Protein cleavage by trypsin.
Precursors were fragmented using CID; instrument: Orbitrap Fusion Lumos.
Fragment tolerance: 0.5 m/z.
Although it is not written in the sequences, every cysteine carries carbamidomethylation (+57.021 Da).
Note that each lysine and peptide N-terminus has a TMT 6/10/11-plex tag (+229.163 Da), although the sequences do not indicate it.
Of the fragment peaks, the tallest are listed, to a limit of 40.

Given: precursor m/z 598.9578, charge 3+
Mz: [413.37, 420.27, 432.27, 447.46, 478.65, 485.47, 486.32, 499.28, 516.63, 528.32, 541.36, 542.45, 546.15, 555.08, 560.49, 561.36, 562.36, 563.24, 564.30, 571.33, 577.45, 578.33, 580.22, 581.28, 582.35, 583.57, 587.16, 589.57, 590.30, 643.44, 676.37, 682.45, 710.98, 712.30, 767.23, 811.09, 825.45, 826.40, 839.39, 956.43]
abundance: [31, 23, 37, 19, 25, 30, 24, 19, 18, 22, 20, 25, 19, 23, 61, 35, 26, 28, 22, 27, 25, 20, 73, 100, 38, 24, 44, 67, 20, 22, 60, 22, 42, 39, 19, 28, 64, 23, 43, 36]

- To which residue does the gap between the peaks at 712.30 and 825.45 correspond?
  The residue mass of leucine or isoleucine (L/I) is 113.08, which matches the gap of 113.15.

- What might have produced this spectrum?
  MSTYLMYDEGLSR [near certain]

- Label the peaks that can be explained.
  420.27,a2 or y7^2
432.27,y4
478.65,b6^2
542.45,y9^2
560.49,b7^2
561.36,y5
676.37,y6
682.45,b9^2
710.98,b10^2
712.30,b4
767.23,b11^2
811.09,b12^2
825.45,b5
826.40,b5 M+1
839.39,y7
956.43,b6

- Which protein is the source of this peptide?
  Glycogen synthase (glgA, Q935Y7), residues 330 to 342; number of other genes with the same peptide: 1.

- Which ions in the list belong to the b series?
  b4, b5, b6, b7, b9, b10, b11 and b12.

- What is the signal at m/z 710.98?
  m/z 710.98 is labelled b10^2, which refers to the first 10 residues (MSTYLMYDEG), charge 2+.